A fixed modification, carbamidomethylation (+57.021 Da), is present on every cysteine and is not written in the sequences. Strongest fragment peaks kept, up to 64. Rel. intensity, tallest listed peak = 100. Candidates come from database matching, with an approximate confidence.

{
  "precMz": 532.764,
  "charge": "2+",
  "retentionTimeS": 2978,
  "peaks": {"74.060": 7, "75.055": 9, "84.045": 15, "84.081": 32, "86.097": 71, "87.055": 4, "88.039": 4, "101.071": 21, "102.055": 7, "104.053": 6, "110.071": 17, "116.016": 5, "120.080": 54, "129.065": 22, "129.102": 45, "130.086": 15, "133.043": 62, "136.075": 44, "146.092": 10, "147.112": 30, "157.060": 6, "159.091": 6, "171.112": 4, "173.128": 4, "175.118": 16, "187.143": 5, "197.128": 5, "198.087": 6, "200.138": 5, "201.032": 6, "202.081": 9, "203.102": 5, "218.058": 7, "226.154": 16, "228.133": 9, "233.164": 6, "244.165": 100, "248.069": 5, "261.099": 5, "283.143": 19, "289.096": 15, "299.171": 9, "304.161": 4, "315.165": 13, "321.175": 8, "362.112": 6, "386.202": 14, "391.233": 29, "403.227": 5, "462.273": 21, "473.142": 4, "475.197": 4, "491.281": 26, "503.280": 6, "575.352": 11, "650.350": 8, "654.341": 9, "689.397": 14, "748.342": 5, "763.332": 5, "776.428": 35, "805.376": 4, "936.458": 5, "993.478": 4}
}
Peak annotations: 147.112 is y1 +K, 244.165 is y2 +P, 391.233 is y3 +F, 462.273 is y4 +A, 575.352 is y5 +I, 689.397 is y6 +N, 776.428 is y7 +S, 936.458 is y8 +C, 993.478 is y9 +G, 129.065 is b2 +AG, 289.096 is b3 +C, 129.102 is y1-H2O, 130.086 is y1-NH3, 226.154 is y2-H2O, 473.142 is b5-NH3, 101.071 is a2, 261.099 is a3, 200.138 is NI-CO internal, 202.081 is SN internal, 218.058 is GC internal, 228.133 is NI internal, 248.069 is CS internal, 299.171 is NIA internal, 315.165 is SNI internal, 362.112 is CSN internal, 386.202 is SNIA internal, 475.197 is CSNI internal, 84.081 is K-NH3 immonium, 86.097 is L/I immonium, 87.055 is N immonium, 120.080 is F immonium, 133.043 is C(cam) immonium
Best candidate: AGCSNIAFPK - 0.99
Modifications: only the fixed ones | Elemental formula: C46H73N13O14S | Backbone bonds with an ion: 9 of 9 | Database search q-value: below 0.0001 | Source protein: Sodium/glucose cotransporter 4 (MEDL_7989, A0A8S3QBX6) | Taxon: Mytilus edulis | Measured neutral mass: 1063.513 Da

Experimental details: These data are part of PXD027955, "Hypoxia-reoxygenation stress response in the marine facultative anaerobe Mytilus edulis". The origin of the sample is Mytilus edulis. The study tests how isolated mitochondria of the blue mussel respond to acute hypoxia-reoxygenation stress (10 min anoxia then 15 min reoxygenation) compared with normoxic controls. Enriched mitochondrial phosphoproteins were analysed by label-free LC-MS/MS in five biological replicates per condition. Protease: trypsin. Note that the instrument was Q Exactive.